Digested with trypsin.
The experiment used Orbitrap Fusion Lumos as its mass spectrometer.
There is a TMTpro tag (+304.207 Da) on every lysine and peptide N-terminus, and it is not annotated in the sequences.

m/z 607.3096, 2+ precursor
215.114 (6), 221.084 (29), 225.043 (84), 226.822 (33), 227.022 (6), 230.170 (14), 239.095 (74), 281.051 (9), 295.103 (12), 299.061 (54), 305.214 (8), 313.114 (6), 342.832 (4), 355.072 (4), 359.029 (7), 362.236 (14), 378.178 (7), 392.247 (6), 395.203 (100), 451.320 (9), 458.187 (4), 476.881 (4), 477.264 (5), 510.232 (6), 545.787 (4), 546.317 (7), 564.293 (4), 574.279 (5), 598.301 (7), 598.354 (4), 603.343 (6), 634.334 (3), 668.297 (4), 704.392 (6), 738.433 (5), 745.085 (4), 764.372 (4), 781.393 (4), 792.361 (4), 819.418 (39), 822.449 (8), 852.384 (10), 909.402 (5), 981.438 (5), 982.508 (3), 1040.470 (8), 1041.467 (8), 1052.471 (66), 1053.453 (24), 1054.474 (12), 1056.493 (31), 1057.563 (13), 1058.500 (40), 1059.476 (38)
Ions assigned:
| m/z | ion |
|---|---|
| 395.203 | y3+ |
| 510.232 | y4+ |
| 668.297 | y6+ |
| 852.384 | y8+ |
| 362.236 | b1+ |
| 546.317 | b3+ |
| 603.343 | b4+ |
| 704.392 | b5+ |
| 819.418 | b6+ |
| 215.114 | y2-NH3+ |
| 378.178 | y3-NH3+ |
| 598.301 | precursor-H2O++ |
| 458.187 | int(PSGTD) |
| 305.214 | whole tag |
Putative peptide: GPSGTDYGR (99%)
Mods: only the fixed ones | Chemical formula: C45[13C]7H81N13[15N]2O18 | Calculated monoisotopic mass: 1212.6060 Da | Error: -1.1 ppm | Matched intensity: 25% | Precursor neutral mass: 1212.605 Da | Residues whose order the peaks leave open: P2-S3, Y7-R9